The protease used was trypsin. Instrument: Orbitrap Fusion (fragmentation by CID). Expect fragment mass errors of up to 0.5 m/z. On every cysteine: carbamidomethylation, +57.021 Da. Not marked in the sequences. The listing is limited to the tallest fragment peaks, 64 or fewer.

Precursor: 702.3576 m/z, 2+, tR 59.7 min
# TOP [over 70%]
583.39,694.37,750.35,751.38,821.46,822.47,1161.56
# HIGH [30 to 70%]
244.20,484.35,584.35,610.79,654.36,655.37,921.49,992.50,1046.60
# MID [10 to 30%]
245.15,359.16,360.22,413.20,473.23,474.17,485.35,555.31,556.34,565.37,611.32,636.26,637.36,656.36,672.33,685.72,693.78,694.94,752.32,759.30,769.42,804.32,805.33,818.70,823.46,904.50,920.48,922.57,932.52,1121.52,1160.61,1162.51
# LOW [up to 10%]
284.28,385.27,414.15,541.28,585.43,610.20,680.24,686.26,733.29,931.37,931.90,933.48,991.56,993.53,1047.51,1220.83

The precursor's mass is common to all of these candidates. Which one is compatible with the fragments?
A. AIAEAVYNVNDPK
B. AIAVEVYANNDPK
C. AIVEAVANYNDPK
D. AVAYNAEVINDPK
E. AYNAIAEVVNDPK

C
b and y ions matched in the spectrum: 9 for A, 10 for B, 16 for C, 8 for D and 7 for E.

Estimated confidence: very strong
Marked peaks:
| m/z | ion |
|---|---|
| 821.46 | y7 |
| 583.39 | b6 |
| 750.35 | y6 |
| 244.20 | y2 |
| 654.36 | b7 |
| 484.35 | b5 |
| 610.79 | y11^2+ |
| 359.16 | y3 |
| 636.26 | y5 |
| 920.48 | y8 |
| 473.23 | y4 |
| 1160.61 | b11 |
| 413.20 | b4 |
| 565.37 | b6-H2O |
| 385.27 | a4 |
| 991.56 | y9 |
| 284.28 | b3 |
| 733.29 | y6-NH3 |
| 931.37 | b9 |